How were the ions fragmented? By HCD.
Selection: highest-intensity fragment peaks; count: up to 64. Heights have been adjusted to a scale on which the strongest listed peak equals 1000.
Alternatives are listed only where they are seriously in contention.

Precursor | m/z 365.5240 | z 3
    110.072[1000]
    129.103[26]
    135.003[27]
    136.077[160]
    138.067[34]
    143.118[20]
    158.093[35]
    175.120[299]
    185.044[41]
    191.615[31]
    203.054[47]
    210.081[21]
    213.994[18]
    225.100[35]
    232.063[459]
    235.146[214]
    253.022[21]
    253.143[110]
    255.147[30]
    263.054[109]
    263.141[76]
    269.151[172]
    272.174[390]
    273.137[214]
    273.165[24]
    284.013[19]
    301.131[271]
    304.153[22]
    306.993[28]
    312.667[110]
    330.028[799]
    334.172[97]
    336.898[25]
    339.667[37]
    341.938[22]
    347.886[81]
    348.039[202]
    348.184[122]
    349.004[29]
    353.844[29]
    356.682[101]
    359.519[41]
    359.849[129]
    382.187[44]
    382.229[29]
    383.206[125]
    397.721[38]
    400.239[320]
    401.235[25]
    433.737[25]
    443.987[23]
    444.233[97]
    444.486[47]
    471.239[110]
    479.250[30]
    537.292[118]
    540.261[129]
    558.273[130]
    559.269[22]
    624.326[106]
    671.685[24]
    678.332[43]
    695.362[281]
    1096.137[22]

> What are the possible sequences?
HYVASHQPR (confident)

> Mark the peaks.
{"imm. H": 110.07, "imm. Y": 136.08, "y1-NH3": 158.09, "y1": 175.12, "int(SH)": 225.10, "int(YV-CO)": 235.15, "y2-NH3": 255.15, "int(YV)": 263.14, "y4++": 269.15, "y2": 272.17, "a2": 273.14, "b2": 301.13, "y5-NH3++": 304.15, "y5++": 312.67, "y6-NH3++": 339.67, "y6++": 348.18, "precursor-H2O+++": 359.52, "precursor-NH3+++": 359.85, "b3-H2O": 382.19, "y3-NH3": 383.21, "y7++": 397.72, "b4": 471.24, "y8++": 479.25, "y4": 537.29, "b5-H2O": 540.26, "b5": 558.27, "y5": 624.33, "y6-NH3": 678.33, "y6": 695.36}